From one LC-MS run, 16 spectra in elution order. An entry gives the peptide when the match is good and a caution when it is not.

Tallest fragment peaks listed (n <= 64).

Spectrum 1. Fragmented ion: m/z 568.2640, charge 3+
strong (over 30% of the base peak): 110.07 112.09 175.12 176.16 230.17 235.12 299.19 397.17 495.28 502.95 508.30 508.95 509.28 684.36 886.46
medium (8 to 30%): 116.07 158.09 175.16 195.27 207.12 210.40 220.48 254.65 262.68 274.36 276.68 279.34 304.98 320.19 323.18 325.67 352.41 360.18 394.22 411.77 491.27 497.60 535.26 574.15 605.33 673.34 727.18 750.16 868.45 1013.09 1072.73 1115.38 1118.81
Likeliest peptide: [TMT6plex]-S[Phospho]PRS[Phospho]PSGHPHVR [near certain, 98%]
PTMs: a TMT 6/10/11-plex tag on the N-terminus, phosphorylation on S1 and phosphorylation on S4
Formula: C63[13C]4H110N23[15N]O24P2
Backbone bonds with an ion: 6 of 11
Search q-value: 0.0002
Protein: Palladin (PALLD, Q8WX93)
Position in protein: 1101-1112
Order not shown by the fragments: P2-R3, P5-G7, P9-V11
Annotation:
H immonium: 110.07
R-NH3 immonium: 112.09
y1-NH3: 158.09
y1: 175.12
intact tag: 230.17
y4^2: 254.65
b3-H3PO4^2: 276.68
y5^2: 323.18
b3^2: 325.67
b4-H3PO4^2: 360.18
y3-NH3: 394.22
b1: 397.17
y4-NH3: 491.27
y4: 508.30
y8-H2O: 868.45
y8: 886.46

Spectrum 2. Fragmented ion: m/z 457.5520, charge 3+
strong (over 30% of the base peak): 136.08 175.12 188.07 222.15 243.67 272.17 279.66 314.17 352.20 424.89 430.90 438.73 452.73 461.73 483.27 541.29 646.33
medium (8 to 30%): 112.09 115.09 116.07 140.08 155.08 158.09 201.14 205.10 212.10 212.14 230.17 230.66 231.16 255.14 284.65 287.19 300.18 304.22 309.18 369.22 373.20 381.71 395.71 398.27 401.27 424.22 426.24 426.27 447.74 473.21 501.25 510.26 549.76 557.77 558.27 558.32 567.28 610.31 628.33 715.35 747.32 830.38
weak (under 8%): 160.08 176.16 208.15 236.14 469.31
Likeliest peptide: [TMT6plex]-GRDS[Phospho]YGGPPR [near certain, 99%]
PTMs: a TMT 6/10/11-plex tag on the N-terminus and phosphorylation on S4
Formula: C52[13C]4H89N17[15N]O20P
Backbone bonds with an ion: 9 of 9
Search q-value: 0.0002
Order not shown by the fragments: none
Annotation:
R-NH3 immonium: 112.09
Y immonium: 136.08
int GP: 155.08
y1-NH3: 158.09
y1: 175.12
int GGP: 212.10
b2^2: 222.15
intact tag: 230.17
y2-NH3: 255.14
y2: 272.17
b3^2: 279.66
b1: 287.19
b4-H3PO4^2: 314.17
y3-NH3: 352.20
y3: 369.22
b5-H3PO4^2: 395.71
b6-H3PO4^2: 424.22
precursor-H3PO4^3: 424.89
y4: 426.24
b2-NH3: 426.27
b7-H3PO4^2: 452.73
b6^2: 473.21
y5: 483.27
b8-H3PO4^2: 501.25
b3-NH3: 541.29
b3: 558.32
y6: 646.33
y7-H3PO4: 715.35
y8-H3PO4: 830.38

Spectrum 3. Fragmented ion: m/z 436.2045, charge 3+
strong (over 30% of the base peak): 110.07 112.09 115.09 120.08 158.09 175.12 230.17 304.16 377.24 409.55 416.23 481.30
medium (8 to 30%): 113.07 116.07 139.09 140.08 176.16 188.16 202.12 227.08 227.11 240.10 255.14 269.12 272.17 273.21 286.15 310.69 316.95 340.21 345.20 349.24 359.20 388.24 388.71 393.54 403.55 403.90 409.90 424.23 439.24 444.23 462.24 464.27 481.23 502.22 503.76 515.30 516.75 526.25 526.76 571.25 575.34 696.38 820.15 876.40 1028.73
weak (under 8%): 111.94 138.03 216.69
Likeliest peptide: [TMT6plex]-FSRS[Phospho]SEER [likely, 75%]; [TMT6plex]-FSRSS[Phospho]EER [long shot, 20%]
Localization is not certain.
Protein: 3'-5' RNA nuclease TATDN2 (TATDN2, Q93075)
Position in protein: 450-457
Annotation, taking the likeliest candidate:
R-NH3 immonium: 112.09
F immonium: 120.08
y1-NH3: 158.09
y1: 175.12
intact tag: 230.17
y2-H2O: 286.15
y2: 304.16
b3^2: 310.69
b4-H3PO4^2: 345.20
a1: 349.24
b1: 377.24
b5-H3PO4^2: 388.71
precursor-H3PO4^3: 403.55
b2: 464.27
b6^2: 502.22

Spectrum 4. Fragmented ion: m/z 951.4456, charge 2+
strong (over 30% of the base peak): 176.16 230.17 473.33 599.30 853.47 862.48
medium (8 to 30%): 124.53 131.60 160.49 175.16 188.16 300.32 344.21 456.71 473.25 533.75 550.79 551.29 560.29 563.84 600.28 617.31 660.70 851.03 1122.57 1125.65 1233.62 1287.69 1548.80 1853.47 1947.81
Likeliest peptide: [TMT6plex]-NEGSPS[Phospho]PRQS[Phospho]PK[TMT6plex] [very likely, 90%]
PTMs: a TMT 6/10/11-plex tag on the N-terminus, phosphorylation on S6, phosphorylation on S10 and a TMT 6/10/11-plex tag on K12
Formula: C68[13C]8H128N20[15N]2O30P2
Backbone bonds with an ion: 4 of 11
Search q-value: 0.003
Protein: Zinc finger CCCH domain-containing protein 13 (ZC3H13, Q5T200)
Position in protein: 828-839
Order not shown by the fragments: G3-S4, P5-S10, P11-K12
Annotation:
intact tag: 230.17
b1: 344.21
b2: 473.25
y2: 473.33
b4-H2O: 599.30
b4-NH3: 600.28
b4: 617.31

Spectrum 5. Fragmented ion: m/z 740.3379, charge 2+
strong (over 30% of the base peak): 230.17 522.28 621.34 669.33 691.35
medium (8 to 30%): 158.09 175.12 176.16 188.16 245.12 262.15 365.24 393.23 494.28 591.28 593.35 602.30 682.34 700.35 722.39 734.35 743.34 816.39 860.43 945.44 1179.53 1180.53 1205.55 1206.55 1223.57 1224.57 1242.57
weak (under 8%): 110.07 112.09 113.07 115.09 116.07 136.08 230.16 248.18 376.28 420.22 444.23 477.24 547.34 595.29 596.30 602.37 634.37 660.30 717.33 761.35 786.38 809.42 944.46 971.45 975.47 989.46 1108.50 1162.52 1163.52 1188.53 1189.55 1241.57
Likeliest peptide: [TMT6plex]-YEVTS[Phospho]GGGGTSR [near certain, 98%]
PTMs: a TMT 6/10/11-plex tag on the N-terminus and phosphorylation on S5
Formula: C55[13C]4H96N16[15N]O25P
Backbone bonds with an ion: 9 of 11
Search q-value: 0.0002
Protein: Desmoplakin (DSP, P15924)
Position in protein: 28-39
Order not shown by the fragments: G9-T10
Annotation:
R-NH3 immonium: 112.09
Y immonium: 136.08
y1-NH3: 158.09
y1: 175.12
intact tag: 230.17
y2-NH3: 245.12
y2: 262.15
a1: 365.24
b1: 393.23
y4: 420.22
y5: 477.24
a2: 494.28
b2: 522.28
y7: 591.28
a3: 593.35
b3: 621.34
y8-H3PO4: 660.30
precursor-H3PO4^2: 691.35
b4: 722.39
y9-H3PO4: 761.35
y10-H3PO4: 860.43
y11-H3PO4: 989.46

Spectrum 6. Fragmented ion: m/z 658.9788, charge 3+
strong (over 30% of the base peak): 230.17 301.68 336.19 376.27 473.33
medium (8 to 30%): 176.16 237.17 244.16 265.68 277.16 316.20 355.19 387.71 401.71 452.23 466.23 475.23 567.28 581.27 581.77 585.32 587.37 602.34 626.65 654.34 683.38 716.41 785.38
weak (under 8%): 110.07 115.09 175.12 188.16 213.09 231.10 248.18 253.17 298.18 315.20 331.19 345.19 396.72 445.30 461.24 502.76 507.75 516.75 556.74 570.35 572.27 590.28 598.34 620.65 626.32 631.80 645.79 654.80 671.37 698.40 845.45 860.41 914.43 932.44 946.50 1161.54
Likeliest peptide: [TMT6plex]-TRDS[Phospho]METEENPK[TMT6plex] [near certain, 99%]
PTMs: a TMT 6/10/11-plex tag on the N-terminus, phosphorylation on S4 and a TMT 6/10/11-plex tag on K12
Formula: C72[13C]8H134N19[15N]2O32PS
Backbone bonds with an ion: 8 of 11
Protein: Solute carrier family 22 member 4 (SLC22A4, Q9H015)
Position in protein: 534-545
Order not shown by the fragments: T1-R2, S4-E6
Annotation:
int ET-H2O: 213.09
intact tag: 230.17
int ET: 231.10
y2^2: 237.17
b2^2: 244.16
b3^2: 301.68
b4-H3PO4^2: 336.19
y1: 376.27
b5-H3PO4^2: 401.71
b6-H3PO4^2: 466.23
y2: 473.33
b7-H3PO4^2: 516.75
b7-H2O^2: 556.74
y3-NH3: 570.35
b8-H3PO4^2: 581.27
b8-H3PO4^2 13C: 581.77
b3-NH3: 585.32
y3: 587.37
b3: 602.34
precursor-H3PO4^3: 626.32
precursor-H3PO4^3 13C: 626.65
b9-H3PO4^2: 645.79
b4-H3PO4: 671.37
y4-H2O: 698.40
y4: 716.41
y5: 845.45
y6: 946.50
b8-H3PO4: 1161.54

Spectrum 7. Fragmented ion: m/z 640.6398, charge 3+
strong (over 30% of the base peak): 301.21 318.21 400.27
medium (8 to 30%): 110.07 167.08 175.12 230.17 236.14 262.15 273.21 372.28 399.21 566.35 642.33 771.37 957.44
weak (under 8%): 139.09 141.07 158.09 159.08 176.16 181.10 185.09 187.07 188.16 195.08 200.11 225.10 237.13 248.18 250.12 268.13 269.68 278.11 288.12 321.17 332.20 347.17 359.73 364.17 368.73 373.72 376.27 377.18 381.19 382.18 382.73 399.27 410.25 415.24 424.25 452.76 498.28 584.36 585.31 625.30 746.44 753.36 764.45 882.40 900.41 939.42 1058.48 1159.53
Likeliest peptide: [TMT6plex]-AVPS[Phospho]PTTGEEGSVHSR [very likely, 95%]
PTMs: a TMT 6/10/11-plex tag on the N-terminus and phosphorylation on S4
Formula: C74[13C]4H128N22[15N]O31P
Backbone bonds with an ion: 13 of 15
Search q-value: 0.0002
Protein: NHS-like protein 1 (NHSL1, Q5SYE7)
Position in protein: 1230-1245
Order not shown by the fragments: P3-P5
Annotation:
H immonium: 110.07
int TG-H2O: 141.07
y1-NH3: 158.09
int TG: 159.08
y1: 175.12
int GE: 187.07
y3^2: 200.11
int HS: 225.10
intact tag: 230.17
int VH: 237.13
y2: 262.15
a1: 273.21
int TGE: 288.12
b1: 301.21
a2: 372.28
y7-H2O^2: 377.18
int GSVH: 381.19
y3-NH3: 382.18
y3: 399.21
b2: 400.27
y4: 498.28
b4-H3PO4: 566.35
y5: 585.31
y6-NH3: 625.30
y6: 642.33
y7-H2O: 753.36
b6-H3PO4: 764.45
y7: 771.37
y8-H2O: 882.40
y8: 900.41
y9-H2O: 939.42
y9: 957.44
y10: 1058.48
y11: 1159.53

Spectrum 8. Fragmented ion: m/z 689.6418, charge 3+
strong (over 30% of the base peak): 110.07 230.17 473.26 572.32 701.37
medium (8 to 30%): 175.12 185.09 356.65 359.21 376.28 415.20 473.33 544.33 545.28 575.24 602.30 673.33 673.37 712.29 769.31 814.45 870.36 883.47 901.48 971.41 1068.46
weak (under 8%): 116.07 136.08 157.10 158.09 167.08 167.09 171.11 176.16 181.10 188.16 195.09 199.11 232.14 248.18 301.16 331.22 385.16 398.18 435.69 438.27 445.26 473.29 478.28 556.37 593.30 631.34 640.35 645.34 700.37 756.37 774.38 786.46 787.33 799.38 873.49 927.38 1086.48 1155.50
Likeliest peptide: [TMT6plex]-ENVELSPTTGHC[Carbamidomethyl]NS[Phospho]GR [near certain, 99%]
PTMs: a TMT 6/10/11-plex tag on the N-terminus, carbamidomethylation on C12 and phosphorylation on S14
Formula: C77[13C]4H133N25[15N]O33PS
Backbone bonds with an ion: 8 of 15
Protein: Neurofibromin (NF1, P21359)
Position in protein: 2797-2812
Order not shown by the fragments: P7-S14
Annotation:
H immonium: 110.07
int SP-CO: 157.10
y1-NH3: 158.09
int SP-H2O: 167.08
int GH-CO: 167.09
int PT-CO: 171.11
y1: 175.12
int PT-H2O: 181.10
int SP: 185.09
int GH: 195.09
int PT: 199.11
intact tag: 230.17
y2: 232.14
y3-H3PO4: 301.16
a1: 331.22
y6-H3PO4^2: 356.65
b1: 359.21
y7-H3PO4^2: 385.16
y4-H3PO4: 415.20
y8-H3PO4^2: 435.69
a2: 445.26
b2: 473.26
a3: 544.33
b3: 572.32
y5-H3PO4: 575.24
a4: 673.37
b4: 701.37
y6-H3PO4: 712.29
y7-H3PO4: 769.31
a5: 786.46
b5: 814.45
y8-H3PO4: 870.36
a6: 873.49
b6-H2O: 883.47
b6: 901.48
y9-H3PO4: 971.41
y10-H3PO4: 1068.46
y11-H3PO4: 1155.50

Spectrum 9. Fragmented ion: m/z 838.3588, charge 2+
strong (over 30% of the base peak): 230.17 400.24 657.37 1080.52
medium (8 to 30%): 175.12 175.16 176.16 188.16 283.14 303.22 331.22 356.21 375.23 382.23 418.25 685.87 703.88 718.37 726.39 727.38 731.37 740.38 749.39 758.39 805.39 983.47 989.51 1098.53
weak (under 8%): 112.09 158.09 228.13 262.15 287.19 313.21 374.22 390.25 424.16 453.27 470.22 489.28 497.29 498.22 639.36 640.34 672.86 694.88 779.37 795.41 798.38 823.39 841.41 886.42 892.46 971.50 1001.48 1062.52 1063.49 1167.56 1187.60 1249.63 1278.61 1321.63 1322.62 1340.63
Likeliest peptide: [TMT6plex]-TS[Phospho]PPC[Carbamidomethyl]S[Phospho]PANLSR [very likely, 95%]
PTMs: a TMT 6/10/11-plex tag on the N-terminus, phosphorylation on S2, carbamidomethylation on C5 and phosphorylation on S6
Formula: C60[13C]4H109N18[15N]O27P2S
Backbone bonds with an ion: 7 of 11
Protein: Choline-phosphate cytidylyltransferase A (PCYT1A, P49585)
Position in protein: 342-353
Order not shown by the fragments: P3-S6, P7-A8
Annotation:
R-NH3 immonium: 112.09
y1-NH3: 158.09
y1: 175.12
int NL: 228.13
intact tag: 230.17
y2: 262.15
int PAN: 283.14
a1: 303.22
b1: 331.22
y3: 375.23
b2-H3PO4: 400.24
a2: 470.22
y4: 489.28
b3-H3PO4: 497.29
b2: 498.22
y6-H2O: 639.36
y6-NH3: 640.34
y6: 657.37
y7-H3PO4: 726.39
y8-H3PO4: 886.42
y9-H3PO4: 983.47
y10-H3PO4: 1080.52

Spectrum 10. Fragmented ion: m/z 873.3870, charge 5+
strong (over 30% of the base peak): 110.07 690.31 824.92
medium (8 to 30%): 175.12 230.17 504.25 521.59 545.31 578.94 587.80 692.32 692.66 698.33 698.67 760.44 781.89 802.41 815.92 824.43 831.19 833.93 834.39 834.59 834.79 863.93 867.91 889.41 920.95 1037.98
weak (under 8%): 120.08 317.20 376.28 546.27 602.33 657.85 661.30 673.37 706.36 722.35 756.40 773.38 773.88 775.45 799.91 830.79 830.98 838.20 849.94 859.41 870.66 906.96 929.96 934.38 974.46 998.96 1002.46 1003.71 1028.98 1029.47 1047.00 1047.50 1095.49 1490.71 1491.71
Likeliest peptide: [TMT6plex]-SLDGAEFS[Phospho]RPASVS[Phospho]ENHDAGPDGDK[TMT6plex]RDEDGESGGQR [toss-up, 40%]; [TMT6plex]-SLDGAEFS[Phospho]RPAS[Phospho]VSENHDAGPDGDK[TMT6plex]RDEDGESGGQR [toss-up, 40%]; [TMT6plex]-SLDGAEFSRPAS[Phospho]VS[Phospho]ENHDAGPDGDK[TMT6plex]RDEDGESGGQR [long shot, 5%]
Localization is not certain.
Protein: Band 4.1-like protein 1 (EPB41L1, Q9H4G0)
Position in protein: 430-465
Annotation, taking the likeliest candidate:
H immonium: 110.07
F immonium: 120.08
y1: 175.12
intact tag: 230.17
b1: 317.20
y5: 504.25
y12^3: 521.59
b3: 545.31
y14^3: 578.94
b9-H3PO4^2: 587.80
b4: 602.33
b5: 673.37
y7: 690.31
y18^3: 692.32
y18^3 13C: 692.66
y12-NH3^2: 773.38
y12-NH3^2 13C: 773.88
y12^2: 781.89
b6: 802.41
y14-NH3^2: 859.41
y14^2: 867.91
y9: 934.38
y17^2: 1002.46
y18-H2O^2: 1028.98
y18-NH3^2: 1029.47
y18^2: 1037.98
y19^2: 1095.49

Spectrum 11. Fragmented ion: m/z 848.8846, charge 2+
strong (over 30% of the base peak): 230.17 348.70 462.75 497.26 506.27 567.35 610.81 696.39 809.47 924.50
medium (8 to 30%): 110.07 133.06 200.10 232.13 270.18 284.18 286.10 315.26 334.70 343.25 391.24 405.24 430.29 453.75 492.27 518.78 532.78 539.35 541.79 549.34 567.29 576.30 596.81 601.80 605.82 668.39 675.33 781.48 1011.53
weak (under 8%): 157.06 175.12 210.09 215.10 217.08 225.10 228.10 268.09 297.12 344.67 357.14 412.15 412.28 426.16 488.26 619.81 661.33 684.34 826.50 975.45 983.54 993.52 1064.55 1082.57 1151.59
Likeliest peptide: [TMT6plex]-ISHELDSAS[Phospho]SEVN [very likely, 90%]; [TMT6plex]-ISHELDSASS[Phospho]EVN [long shot, 10%]
Localization is not certain.
PTMs: a TMT 6/10/11-plex tag on the N-terminus and phosphorylation on S9
Formula: C64[13C]4H111N17[15N]O30P
Backbone bonds with an ion: 10 of 12
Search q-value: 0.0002
Protein: Osteopontin (SPP1, P10451)
Position in protein: 302-314
Order not shown by the fragments: S9-E11
Annotation, taking the likeliest candidate:
H immonium: 110.07
y1: 133.06
y2-NH3: 215.10
int SE: 217.08
int SH: 225.10
intact tag: 230.17
y2: 232.13
a1: 315.26
b1: 343.25
b2-H2O: 412.28
b2: 430.29
b6-H2O^2: 453.75
b6^2: 462.75
b7-H2O^2: 497.26
b7^2: 506.27
b8-H2O^2: 532.78
a3: 539.35
b8^2: 541.79
b3-H2O: 549.34
b3: 567.35
b9-H3PO4^2: 576.30
b10-H3PO4^2: 619.81
a4: 668.39
b11-H3PO4^2: 684.34
b4: 696.39
a5: 781.48
b5: 809.47
b6: 924.50
a7: 983.54
b7-H2O: 993.52
b7: 1011.53
b8-H2O: 1064.55
b8: 1082.57
b9-H3PO4: 1151.59

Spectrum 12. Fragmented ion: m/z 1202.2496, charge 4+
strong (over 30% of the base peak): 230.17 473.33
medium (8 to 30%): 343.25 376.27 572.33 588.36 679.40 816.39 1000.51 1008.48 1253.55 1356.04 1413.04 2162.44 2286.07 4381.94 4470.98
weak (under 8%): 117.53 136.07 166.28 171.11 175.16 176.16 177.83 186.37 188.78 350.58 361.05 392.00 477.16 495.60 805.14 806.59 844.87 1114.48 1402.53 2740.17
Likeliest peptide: [TMT6plex]-LGGDEDGYEEEEDENS[Phospho]RQSEDDDS[Phospho]ETEK[TMT6plex]PEADDPK[TMT6plex] [long shot, 20%]; [TMT6plex]-LGGDEDGYEEEEDENSRQS[Phospho]EDDDS[Phospho]ETEK[TMT6plex]PEADDPK[TMT6plex] [long shot, 20%]; [TMT6plex]-LGGDEDGYEEEEDENS[Phospho]RQSEDDDSET[Phospho]EK[TMT6plex]PEADDPK[TMT6plex] [long shot, 10%]; [TMT6plex]-LGGDEDGYEEEEDENSRQS[Phospho]EDDDSET[Phospho]EK[TMT6plex]PEADDPK[TMT6plex] [long shot, 10%]
Localization is not certain.
Annotation, taking the likeliest candidate:
Y immonium: 136.07
intact tag: 230.17
b1: 343.25
y1: 376.27
y2: 473.33
b4: 572.33
y3: 588.36
y8^2: 679.40
b6: 816.39
y7: 1000.51
y14-H3PO4^2: 1008.48
b23-H3PO4^2: 1413.04

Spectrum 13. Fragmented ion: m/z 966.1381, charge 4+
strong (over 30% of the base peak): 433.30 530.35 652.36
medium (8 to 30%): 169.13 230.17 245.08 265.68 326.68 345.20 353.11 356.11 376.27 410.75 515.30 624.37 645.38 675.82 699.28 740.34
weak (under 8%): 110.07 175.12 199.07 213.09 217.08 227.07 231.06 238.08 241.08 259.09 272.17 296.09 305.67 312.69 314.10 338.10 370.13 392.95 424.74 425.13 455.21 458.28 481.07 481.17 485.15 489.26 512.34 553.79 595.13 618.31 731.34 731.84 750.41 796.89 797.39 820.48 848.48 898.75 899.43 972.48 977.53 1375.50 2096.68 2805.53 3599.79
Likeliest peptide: [TMT6plex]-DLGHPVEEEDELES[Phospho]GDQEDEDDES[Phospho]EDPGK[TMT6plex] [near certain, 99%]
PTMs: a TMT 6/10/11-plex tag on the N-terminus, phosphorylation on S14, phosphorylation on S24 and a TMT 6/10/11-plex tag on K29
Formula: C145[13C]8H233N35[15N]2O75P2
Backbone bonds with an ion: 15 of 28
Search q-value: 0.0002
Protein: General vesicular transport factor p115 (USO1, O60763)
Position in protein: 929-957
Order not shown by the fragments: P5-V6, E13-E25
Annotation:
H immonium: 110.07
int DP: 213.09
int ED-CO: 217.08
int ED-H2O: 227.07
intact tag: 230.17
int DD: 231.06
int EE-H2O: 241.08
int ED: 245.08
int EE: 259.09
y3^2: 265.68
b4^2: 326.68
b1: 345.20
y1: 376.27
b6^2: 424.74
y2: 433.30
int PVEE: 455.21
b2: 458.28
b7^2: 489.26
y3-H2O: 512.34
b3: 515.30
y3: 530.35
b8^2: 553.79
b9^2: 618.31
a4: 624.37
y4: 645.38
b4: 652.36
b10^2: 675.82
int PVEEED: 699.28
b11-H2O^2: 731.34
b11-H2O^2 13C: 731.84
b11^2: 740.34
b12^2: 796.89
b12^2 13C: 797.39
a6: 820.48
b6: 848.48
y7-H3PO4: 972.48
b7: 977.53

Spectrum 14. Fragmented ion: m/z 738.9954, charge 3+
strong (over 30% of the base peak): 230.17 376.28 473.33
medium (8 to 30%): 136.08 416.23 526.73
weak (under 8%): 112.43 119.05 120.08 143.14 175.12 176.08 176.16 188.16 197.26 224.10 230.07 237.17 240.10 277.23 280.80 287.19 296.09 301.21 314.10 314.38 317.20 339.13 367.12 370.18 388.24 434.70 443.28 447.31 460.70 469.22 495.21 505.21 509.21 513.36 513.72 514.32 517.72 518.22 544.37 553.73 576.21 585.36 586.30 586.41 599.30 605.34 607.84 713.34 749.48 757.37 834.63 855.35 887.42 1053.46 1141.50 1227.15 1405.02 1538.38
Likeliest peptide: [TMT6plex]-GETS[Phospho]GNES[Phospho]DAEYLPK[TMT6plex] [toss-up, 60%]; [TMT6plex]-GET[Phospho]SGNES[Phospho]DAEYLPK[TMT6plex] [toss-up, 40%]
Localization is not certain.
Protein: DENN domain-containing protein 2C (DENND2C, Q68D51)
Position in protein: 442-456
Annotation, taking the likeliest candidate:
Y immonium: 136.08
intact tag: 230.17
y2^2: 237.17
b1: 287.19
y1: 376.28
a2: 388.24
b2: 416.23
y2: 473.33
b4-H3PO4: 586.30
y3: 586.41
y4: 749.48
b6-H3PO4: 757.37
b6: 855.35

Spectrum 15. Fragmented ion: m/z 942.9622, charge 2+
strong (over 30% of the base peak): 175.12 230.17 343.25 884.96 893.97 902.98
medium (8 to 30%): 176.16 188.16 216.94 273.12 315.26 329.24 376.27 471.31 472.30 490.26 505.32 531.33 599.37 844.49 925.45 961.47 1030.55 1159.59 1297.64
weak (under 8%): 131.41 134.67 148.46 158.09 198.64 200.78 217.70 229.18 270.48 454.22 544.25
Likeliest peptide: [TMT6plex]-LESS[Phospho]EGEIIQTVDR [toss-up, 55%]; [TMT6plex]-LES[Phospho]SEGEIIQTVDR [toss-up, 45%]
Localization is not certain.
Protein: Protein SCAF11 (SCAF11, Q99590)
Position in protein: 611-624
Annotation, taking the likeliest candidate:
y1-NH3: 158.09
y1: 175.12
intact tag: 230.17
y2-NH3: 273.12
a1: 315.26
b1: 343.25
b2: 472.30
y4: 490.26
a3: 531.33
y7: 844.49
precursor-H3PO4^2: 893.97
y9: 1030.55
y10: 1159.59

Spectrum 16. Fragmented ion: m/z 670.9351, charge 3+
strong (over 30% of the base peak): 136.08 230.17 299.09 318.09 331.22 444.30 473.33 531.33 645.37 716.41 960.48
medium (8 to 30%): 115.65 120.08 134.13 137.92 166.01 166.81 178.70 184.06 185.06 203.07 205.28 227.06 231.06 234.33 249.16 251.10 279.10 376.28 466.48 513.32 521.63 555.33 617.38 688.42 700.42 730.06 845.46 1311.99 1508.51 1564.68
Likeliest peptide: [TMT6plex]-TLSNAEDYLDDEDS[Phospho]D [very likely, 95%]
PTMs: a TMT 6/10/11-plex tag on the N-terminus and phosphorylation on S14
Formula: C76[13C]4H121N17[15N]O40P
Backbone bonds with an ion: 7 of 14
Protein: Osteoclast-stimulating factor 1 (OSTF1, Q92882)
Position in protein: 200-214
Order not shown by the fragments: Y8-D15
Annotation:
Y immonium: 136.08
y2-H3PO4: 203.07
intact tag: 230.17
int DD: 231.06
int DY-CO: 251.10
int DY: 279.10
y3-H3PO4: 318.09
b1: 331.22
b2: 444.30
b3-H2O: 513.32
b3: 531.33
a4: 617.38
b4: 645.37
a5: 688.42
b5: 716.41
b6: 845.46
b7: 960.48

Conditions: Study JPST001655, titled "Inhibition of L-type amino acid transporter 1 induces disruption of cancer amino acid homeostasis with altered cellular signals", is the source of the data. The sample originates from Homo sapiens. Sample details: material: biliary tract cancer cells; strain: KKU-100; time: 30 min; extract: Fe(III)-IMAC phosphopeptide enrichment. The protease here was trypsin. The instrument was Q Exactive.